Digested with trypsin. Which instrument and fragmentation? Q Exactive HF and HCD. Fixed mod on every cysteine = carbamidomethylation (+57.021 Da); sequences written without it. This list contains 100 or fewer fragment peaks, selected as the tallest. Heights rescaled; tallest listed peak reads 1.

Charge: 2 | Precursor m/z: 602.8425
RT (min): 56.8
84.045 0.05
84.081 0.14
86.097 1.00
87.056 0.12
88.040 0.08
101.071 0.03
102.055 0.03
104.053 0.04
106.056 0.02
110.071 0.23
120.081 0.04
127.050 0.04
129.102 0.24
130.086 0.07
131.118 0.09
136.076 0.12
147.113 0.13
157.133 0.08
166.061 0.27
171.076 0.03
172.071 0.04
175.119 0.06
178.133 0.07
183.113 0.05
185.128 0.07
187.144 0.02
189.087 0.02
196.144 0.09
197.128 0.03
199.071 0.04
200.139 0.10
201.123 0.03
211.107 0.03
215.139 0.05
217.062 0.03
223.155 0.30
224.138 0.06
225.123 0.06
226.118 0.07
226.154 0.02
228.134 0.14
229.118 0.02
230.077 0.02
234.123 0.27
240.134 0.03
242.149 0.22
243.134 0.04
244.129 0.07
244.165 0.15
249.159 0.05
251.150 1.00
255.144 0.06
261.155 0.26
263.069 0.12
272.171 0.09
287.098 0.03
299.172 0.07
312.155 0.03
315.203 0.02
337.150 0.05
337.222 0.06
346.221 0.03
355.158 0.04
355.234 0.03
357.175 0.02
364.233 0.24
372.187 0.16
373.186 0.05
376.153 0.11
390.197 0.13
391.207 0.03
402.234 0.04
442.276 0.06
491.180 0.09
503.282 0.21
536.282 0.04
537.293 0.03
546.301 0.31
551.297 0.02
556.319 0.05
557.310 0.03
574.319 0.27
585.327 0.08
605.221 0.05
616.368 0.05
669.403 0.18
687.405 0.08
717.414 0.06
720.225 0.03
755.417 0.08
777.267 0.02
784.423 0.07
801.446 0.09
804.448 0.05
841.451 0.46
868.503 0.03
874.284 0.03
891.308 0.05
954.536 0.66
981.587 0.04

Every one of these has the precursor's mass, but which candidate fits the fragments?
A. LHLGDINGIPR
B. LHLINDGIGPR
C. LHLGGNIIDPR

LHLGDINGIPR, choice A. A count of matched b and y ions gives 12 for A, 8 for B and 8 for C.

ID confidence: near certain, 99%
Fragment ions:
86.097 → L/I immonium
87.056 → N immonium
88.040 → D immonium
110.071 → H immonium
172.071 → int(NG)
175.119 → y1
200.139 → int(IN-CO)
201.123 → int(DI-CO)
223.155 → a2
228.134 → int(IN)
229.118 → int(DI)
251.150 → b2
255.144 → y2-NH3
272.171 → y2
346.221 → b3-H2O
364.233 → b3
442.276 → y4
536.282 → b5
537.293 → y10-H2O++
546.301 → y10++
556.319 → y5
669.403 → y6
784.423 → y7
841.451 → y8
954.536 → y9
Another precursor seems to contribute: M(ox)DLDNDGNLNIAIENK/3 at m/z 602.29, with y1 147.113, y2 261.155, b2 263.069, b3 376.153, y3 390.197, b4 491.180, y4 503.282, y5 574.319, b5 605.221, y6 687.405, b7 777.267, y7 801.446, b8 891.308